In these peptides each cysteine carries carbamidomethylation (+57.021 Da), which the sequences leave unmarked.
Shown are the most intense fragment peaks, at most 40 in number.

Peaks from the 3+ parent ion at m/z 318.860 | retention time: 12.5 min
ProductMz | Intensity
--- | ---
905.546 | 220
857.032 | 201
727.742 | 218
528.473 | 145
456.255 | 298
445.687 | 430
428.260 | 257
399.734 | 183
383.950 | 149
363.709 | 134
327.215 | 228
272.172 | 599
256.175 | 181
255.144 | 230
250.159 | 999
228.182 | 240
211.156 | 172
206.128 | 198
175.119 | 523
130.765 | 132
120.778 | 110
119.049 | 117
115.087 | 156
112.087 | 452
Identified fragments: 175.119 y1 +R, 272.172 y2 +P, 250.159 y4 2+ +AR, 399.734 y7 2+ +VAE, 256.175 b2 +RV, 327.215 b3 +A, 456.255 b4 +E, 255.144 y2-NH3, 206.128 y3-NH3 2+, 228.182 a2, 428.260 a4, 112.087 imm(R-NH3)
Top candidate: RVAEARPR
Confidence: 0.99
Modifications: none
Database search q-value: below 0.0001
Source protein: Competence protein ComEA helix-hairpin-helix repeat region (HMPREF9195_00859, A0AA87NN62)
Measured neutral mass: 953.558 Da
Residues the ladder does not order: A5-R6

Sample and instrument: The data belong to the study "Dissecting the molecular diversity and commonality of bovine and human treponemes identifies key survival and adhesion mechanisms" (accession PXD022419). Peptides were produced with trypsin as the protease. Spectra from Q Exactive.